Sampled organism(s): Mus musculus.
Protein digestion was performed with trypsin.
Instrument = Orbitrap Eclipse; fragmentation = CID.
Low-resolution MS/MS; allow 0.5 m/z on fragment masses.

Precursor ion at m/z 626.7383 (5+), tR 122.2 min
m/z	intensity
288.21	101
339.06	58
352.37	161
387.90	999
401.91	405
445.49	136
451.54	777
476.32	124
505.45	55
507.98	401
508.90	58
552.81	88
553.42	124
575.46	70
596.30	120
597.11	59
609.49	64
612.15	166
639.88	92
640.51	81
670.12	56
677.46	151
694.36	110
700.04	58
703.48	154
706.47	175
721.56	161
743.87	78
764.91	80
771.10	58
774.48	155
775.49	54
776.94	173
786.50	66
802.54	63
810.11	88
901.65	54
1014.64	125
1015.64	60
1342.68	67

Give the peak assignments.
y3	677.46
y4	774.48
y4^2	387.90
y5^2	445.49
y7^2	552.81
y8^2	596.30
y9^2	639.88
y10^2	721.56
y11^2	764.91
b2	476.32
b3	575.46
b3^2	288.21
b4	703.48
b4^2	352.37
b5	802.54
b5^2	401.91
b6	901.65
b7	1014.64
b7^2	507.98
y1 or b6^2	451.54
y4 M+1	775.49
b7 M+1	1015.64

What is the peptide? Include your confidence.
[+304.2071]-GNVQVVIPFLTESYSSSQDPPEK[+304.2071]
Confidence: 99%